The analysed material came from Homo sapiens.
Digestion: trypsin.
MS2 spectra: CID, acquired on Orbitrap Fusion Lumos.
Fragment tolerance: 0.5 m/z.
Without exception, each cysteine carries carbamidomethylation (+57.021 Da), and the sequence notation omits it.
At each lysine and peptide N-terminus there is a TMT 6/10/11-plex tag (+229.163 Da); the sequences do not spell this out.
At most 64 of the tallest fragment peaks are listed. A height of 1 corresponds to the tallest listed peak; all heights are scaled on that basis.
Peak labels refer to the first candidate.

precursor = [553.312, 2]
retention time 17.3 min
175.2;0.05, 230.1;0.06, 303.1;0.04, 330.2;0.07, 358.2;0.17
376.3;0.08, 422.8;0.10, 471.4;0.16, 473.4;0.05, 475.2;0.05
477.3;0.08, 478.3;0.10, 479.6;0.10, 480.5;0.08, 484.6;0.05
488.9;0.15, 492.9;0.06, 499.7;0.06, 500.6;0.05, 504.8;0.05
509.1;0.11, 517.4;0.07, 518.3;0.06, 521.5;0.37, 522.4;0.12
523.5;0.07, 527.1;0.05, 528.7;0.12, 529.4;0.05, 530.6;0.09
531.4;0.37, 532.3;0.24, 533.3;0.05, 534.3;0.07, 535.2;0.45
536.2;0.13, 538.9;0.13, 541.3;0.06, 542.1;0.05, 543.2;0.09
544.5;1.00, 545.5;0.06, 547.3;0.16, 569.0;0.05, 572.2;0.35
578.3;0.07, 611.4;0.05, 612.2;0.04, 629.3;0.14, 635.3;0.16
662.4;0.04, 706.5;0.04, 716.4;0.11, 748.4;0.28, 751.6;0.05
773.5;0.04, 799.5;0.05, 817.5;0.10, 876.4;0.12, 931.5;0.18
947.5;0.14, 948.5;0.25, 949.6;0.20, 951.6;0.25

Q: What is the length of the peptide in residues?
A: 8 residues.

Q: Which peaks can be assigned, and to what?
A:
| m/z | ion |
|---|---|
| 175.2 | y1 +R |
| 477.3 | y4 +STN |
| 534.3 | y5 +G |
| 635.3 | y6 +T |
| 748.4 | y7 +L |
| 358.2 | b1 +Q |
| 471.4 | b2 +L |
| 572.2 | b3 +T |
| 629.3 | b4 +G |
| 716.4 | b5 +S |
| 817.5 | b6 +T |
| 931.5 | b7 +N |
| 611.4 | b4-18 |
| 799.5 | b6-18 |
| 330.2 | a1 |
| 544.5 | parent-18^2 |

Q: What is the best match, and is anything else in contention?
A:
1. QLTGSTNR, 99%

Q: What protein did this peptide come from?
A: Zinc finger protein 845 (ZNF845, Q96IR2), residues 118 to 125.